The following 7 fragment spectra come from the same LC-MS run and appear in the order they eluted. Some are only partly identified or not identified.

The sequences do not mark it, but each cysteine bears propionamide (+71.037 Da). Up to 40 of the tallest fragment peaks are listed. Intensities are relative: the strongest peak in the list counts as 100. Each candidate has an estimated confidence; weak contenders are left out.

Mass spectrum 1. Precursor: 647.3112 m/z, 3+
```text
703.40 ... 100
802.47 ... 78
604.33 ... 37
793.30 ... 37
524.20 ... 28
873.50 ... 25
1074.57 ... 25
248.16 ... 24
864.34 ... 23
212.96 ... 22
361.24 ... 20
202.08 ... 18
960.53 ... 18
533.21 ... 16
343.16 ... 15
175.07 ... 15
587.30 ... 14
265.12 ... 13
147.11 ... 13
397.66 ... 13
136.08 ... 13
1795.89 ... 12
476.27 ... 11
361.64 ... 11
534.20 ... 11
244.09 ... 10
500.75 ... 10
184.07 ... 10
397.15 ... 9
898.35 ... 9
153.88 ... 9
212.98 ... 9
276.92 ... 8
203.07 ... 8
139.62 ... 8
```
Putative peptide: DSDKEM(ox)AANSAVVQDITK as its M+2 isotope [99%]
Assigned peaks: 147.11 [y1]; 175.07 [a2]; 184.07 [int NS-H2O]; 202.08 [int NS]; 203.07 [b2]; 244.09 [int QD]; 248.16 [y2]; 343.16 [int VQD]; 361.24 [y3]; 361.64 [b6 2+]; 397.15 [b7 2+]; 397.66 [b7 2+ iso1]; 476.27 [y4]; 524.20 [b10-H2O 2+]; 533.21 [b10 2+]; 587.30 [y5-NH3]; 604.33 [y5]; 703.40 [y6]; 793.30 [b7]; 802.47 [y7]; 864.34 [b8]; 873.50 [y8]; 960.53 [y9]; 1074.57 [y10]

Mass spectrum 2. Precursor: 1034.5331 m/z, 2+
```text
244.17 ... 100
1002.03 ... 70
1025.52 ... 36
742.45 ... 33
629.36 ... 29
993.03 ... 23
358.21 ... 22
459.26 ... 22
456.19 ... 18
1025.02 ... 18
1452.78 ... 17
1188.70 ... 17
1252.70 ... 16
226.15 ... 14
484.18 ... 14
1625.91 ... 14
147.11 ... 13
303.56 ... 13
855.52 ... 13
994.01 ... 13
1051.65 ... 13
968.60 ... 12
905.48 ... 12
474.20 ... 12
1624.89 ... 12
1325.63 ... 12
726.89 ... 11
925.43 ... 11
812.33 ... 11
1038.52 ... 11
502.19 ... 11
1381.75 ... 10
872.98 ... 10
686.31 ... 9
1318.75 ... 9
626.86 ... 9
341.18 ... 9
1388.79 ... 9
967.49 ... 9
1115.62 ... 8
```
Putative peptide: EEGWLAEHM(ox)LILGITNPK as its M+1 isotope [99%]
Assigned peaks: 147.11 [y1]; 226.15 [y2-H2O]; 244.17 [y2]; 341.18 [y3-NH3]; 358.21 [y3]; 459.26 [y4]; 474.20 [a4]; 484.18 [b4-H2O]; 502.19 [b4]; 626.86 [y11 2+]; 629.36 [y6]; 686.31 [b6]; 726.89 [y13 2+]; 742.45 [y7]; 855.52 [y8]; 968.60 [y9]; 1002.03 [parent-CH4SO 2+]; 1025.02 [parent-H2O 2+]; 1025.52 [parent-NH3 2+]; 1051.65 [y10-CH4SO]; 1188.70 [y11-CH4SO]; 1252.70 [y11]; 1325.63 [b11]; 1381.75 [y12]; 1388.79 [y13-CH4SO]; 1452.78 [y13]

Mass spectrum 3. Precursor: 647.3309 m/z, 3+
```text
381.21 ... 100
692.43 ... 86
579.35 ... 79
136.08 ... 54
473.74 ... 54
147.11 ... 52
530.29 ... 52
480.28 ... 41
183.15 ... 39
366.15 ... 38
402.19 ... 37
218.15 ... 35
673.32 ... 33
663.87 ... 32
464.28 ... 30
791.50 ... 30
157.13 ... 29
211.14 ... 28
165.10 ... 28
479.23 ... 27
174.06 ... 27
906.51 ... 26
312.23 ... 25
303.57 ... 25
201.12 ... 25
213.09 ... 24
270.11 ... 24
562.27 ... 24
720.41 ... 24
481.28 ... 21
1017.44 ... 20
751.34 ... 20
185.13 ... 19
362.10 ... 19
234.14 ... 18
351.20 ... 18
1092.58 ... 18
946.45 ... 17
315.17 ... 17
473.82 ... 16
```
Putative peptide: FW(diox)ITNGPDADVLVVYAK [90%]
Assigned peaks: 136.08 [imm. Y]; 147.11 [y1]; 201.12 [y2-NH3]; 213.09 [int PD]; 218.15 [y2]; 270.11 [int GPD]; 312.23 [int VLV]; 366.15 [b2]; 381.21 [y3]; 479.23 [b3]; 480.28 [y4]; 562.27 [b4-H2O]; 579.35 [y5]; 692.43 [y6]; 751.34 [b6]; 791.50 [y7]; 1092.58 [y10]

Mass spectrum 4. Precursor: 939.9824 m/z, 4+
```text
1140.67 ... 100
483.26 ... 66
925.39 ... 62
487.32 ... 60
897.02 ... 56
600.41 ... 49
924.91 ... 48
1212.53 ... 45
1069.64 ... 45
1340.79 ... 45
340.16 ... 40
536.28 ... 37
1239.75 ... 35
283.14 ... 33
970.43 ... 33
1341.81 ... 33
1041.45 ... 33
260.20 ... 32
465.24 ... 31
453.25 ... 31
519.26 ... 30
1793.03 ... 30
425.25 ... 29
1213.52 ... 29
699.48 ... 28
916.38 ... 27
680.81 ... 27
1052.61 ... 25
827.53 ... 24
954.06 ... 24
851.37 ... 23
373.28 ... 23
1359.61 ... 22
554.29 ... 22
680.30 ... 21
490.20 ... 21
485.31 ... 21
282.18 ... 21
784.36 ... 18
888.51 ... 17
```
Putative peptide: APISNPGM(ox)GEAGNFGGNNFIPANGLTVAQNQVLNLIK as its M+3 isotope [80%] or APISNP(ox)GMGEAGNFGGNNFIPANGLTVAQNQVLNLIK as its M+3 isotope [15%]
The fragments leave the site open.
Assigned peaks under the best match: 260.20 [y2]; 282.18 [b3]; 283.14 [int PAN]; 340.16 [int PANG]; 373.28 [y3]; 453.25 [int PANGL]; 465.24 [b5-H2O]; 483.26 [b5]; 487.32 [y4]; 554.29 [int PANGLT]; 600.41 [y5]; 699.48 [y6]; 784.36 [b8]; 827.53 [y7]; 888.51 [y17-NH3 2+]; 897.02 [y17 2+]; 970.43 [b10]; 1041.45 [b11]; 1052.61 [y9-NH3]; 1069.64 [y9]; 1140.67 [y10]; 1212.53 [b13]; 1239.75 [y11]; 1340.79 [y12]; 1359.61 [b14]; 1793.03 [y17]

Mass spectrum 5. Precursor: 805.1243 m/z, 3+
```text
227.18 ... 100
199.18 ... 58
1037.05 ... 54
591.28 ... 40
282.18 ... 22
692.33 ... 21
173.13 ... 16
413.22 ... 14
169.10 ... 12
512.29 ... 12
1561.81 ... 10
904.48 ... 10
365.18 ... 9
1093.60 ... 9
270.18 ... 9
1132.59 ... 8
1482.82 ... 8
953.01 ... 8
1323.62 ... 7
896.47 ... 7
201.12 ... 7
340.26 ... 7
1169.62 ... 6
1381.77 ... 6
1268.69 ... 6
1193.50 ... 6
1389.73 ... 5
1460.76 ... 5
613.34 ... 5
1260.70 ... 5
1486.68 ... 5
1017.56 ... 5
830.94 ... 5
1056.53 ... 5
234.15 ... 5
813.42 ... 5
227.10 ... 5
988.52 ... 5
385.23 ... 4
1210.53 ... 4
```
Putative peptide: ILIPALMVTAEKDLVLTPEMSK as its M+1 isotope [99%]
Assigned peaks: 169.10 [int PA]; 173.13 [int VT-CO]; 199.18 [a2]; 201.12 [int VT]; 227.10 [int PE]; 227.18 [b2]; 234.15 [y2]; 282.18 [int IPA]; 340.26 [b3]; 365.18 [y3]; 413.22 [int PALM]; 512.29 [int PALMV]; 591.28 [y5]; 613.34 [int PALMVT]; 692.33 [y6]; 830.94 [y15 2+]; 896.47 [y16 2+]; 904.48 [y8]; 953.01 [y17 2+]; 988.52 [y18 2+]; 1017.56 [y9]; 1037.05 [y19 2+]; 1093.60 [y20 2+]; 1132.59 [y10]; 1389.73 [y12]; 1460.76 [y13]; 1561.81 [y14]

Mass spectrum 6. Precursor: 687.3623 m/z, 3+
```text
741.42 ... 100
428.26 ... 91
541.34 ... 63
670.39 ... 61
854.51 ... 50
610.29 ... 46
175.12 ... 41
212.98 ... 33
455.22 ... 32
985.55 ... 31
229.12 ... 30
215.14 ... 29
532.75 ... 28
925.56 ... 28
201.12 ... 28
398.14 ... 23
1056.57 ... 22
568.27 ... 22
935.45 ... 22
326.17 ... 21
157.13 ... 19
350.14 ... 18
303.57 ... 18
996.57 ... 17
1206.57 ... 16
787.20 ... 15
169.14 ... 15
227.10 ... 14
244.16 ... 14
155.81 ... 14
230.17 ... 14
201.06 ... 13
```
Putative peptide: FSM(diox)VLPEVEAALAEIPGVR [85%]
Assigned peaks: 175.12 [y1]; 201.12 [int EV-CO]; 227.10 [int PE]; 229.12 [int EV]; 326.17 [int PEV]; 350.14 [int SM(diox)V]; 398.14 [b3]; 428.26 [y4]; 455.22 [int PEVE]; 541.34 [y5]; 610.29 [b5]; 670.39 [y6]; 741.42 [y7]; 854.51 [y8]; 925.56 [y9]; 935.45 [b8]; 996.57 [y10]; 1206.57 [b11]

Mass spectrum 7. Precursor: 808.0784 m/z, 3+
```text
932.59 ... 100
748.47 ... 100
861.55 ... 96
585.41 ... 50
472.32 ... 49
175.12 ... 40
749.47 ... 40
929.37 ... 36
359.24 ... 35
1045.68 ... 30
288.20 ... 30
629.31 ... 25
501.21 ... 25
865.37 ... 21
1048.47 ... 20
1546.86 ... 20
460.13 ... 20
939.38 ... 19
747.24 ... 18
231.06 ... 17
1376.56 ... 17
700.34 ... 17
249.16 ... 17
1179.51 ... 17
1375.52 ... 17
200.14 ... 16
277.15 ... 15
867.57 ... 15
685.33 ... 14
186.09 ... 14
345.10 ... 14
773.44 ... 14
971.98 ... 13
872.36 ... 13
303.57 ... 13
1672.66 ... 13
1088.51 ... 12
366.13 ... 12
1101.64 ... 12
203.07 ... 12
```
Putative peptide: DDNDSEAKPSMGQLALYLLALR as its M+2 isotope [99%]
Assigned peaks: 175.12 [y1]; 186.09 [int GQ]; 200.14 [int AK]; 203.07 [a2]; 231.06 [b2]; 249.16 [int LY-CO]; 277.15 [int LY]; 288.20 [y2]; 345.10 [b3]; 359.24 [y3]; 460.13 [b4]; 472.32 [y4]; 501.21 [int PSMGQ]; 585.41 [y5]; 747.24 [b7]; 748.47 [y6]; 773.44 [y14 2+]; 861.55 [y7]; 932.59 [y8]; 1045.68 [y9]; 1375.52 [b13]

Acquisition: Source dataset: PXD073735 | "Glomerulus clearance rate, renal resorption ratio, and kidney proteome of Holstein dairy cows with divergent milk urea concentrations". The sample material stems from Bos taurus. Peptides were produced with trypsin as the protease. What were the spectra measured on? Q Exactive HF.